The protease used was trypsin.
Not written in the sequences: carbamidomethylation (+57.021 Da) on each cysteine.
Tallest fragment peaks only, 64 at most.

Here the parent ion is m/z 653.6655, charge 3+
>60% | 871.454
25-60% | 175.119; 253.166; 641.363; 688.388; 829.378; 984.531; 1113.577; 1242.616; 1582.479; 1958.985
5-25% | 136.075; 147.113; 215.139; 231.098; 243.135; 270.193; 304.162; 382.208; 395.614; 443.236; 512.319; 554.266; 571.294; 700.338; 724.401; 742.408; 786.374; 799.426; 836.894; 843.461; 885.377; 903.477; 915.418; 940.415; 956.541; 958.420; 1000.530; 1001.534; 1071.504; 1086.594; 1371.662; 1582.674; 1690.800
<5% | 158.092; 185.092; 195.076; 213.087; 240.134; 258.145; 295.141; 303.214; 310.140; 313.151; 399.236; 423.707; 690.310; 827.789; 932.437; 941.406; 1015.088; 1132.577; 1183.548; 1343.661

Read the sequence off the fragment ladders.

The precursor appears at m/z 653.6655 with charge 3+; its neutral mass is 1957.975 Da.

b series, read from the N-terminus, beginning at a proton (1.007):
b2 270.193: +269.186 = possibly L/I + R
b3 399.236: +129.043 = E
b4 512.319: +113.083 = L/I
b5 641.363: +129.044 = E
b6 742.408: +101.045 = T
b7 871.454: +129.046 = E
b8 984.531: +113.077 = L/I
b9 1113.577: +129.046 = E
b10 1242.616: +129.039 = E
b11 1371.662: +129.046 = E
Delta mass, final b ion to full peptide (MH+ minus water): 569.31 = a stretch of undetermined residues

Result: [gap 269.186]ELETELEEE[gap 569.31], incomplete where a mass is shown. Leu and Ile weigh the same, so both are written L.

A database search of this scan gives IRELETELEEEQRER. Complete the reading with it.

- IR: calculated 269.185, observed 269.186
- QRER: calculated 569.303, observed 569.31
The whole peptide comes to 1957.970 Da, against 1957.975 measured.

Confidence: 99%
Annotated peaks:
y1 175.12
y2 304.16
y6(2+) 423.71
b2 270.19
b3 399.24
b4 512.32
b5 641.36
b6 742.41
b7 871.45
b8 984.53
b9 1113.58
b10 1242.62
b11 1371.66
y1-NH3 158.09
y3-NH3 443.24
y4-NH3 571.29
y5-NH3 700.34
y6-NH3 829.38
y7-NH3 958.42
y8-NH3 1071.50
y13-NH3(2+) 836.89
b2-NH3 253.17
b3-NH3 382.21
b6-H2O 724.40
a7 843.46
a8 956.54
a11 1343.66
parent 1958.99
int. ET-H2O 213.09
int. EL-CO 215.14
int. ET 231.10
int. EL 243.14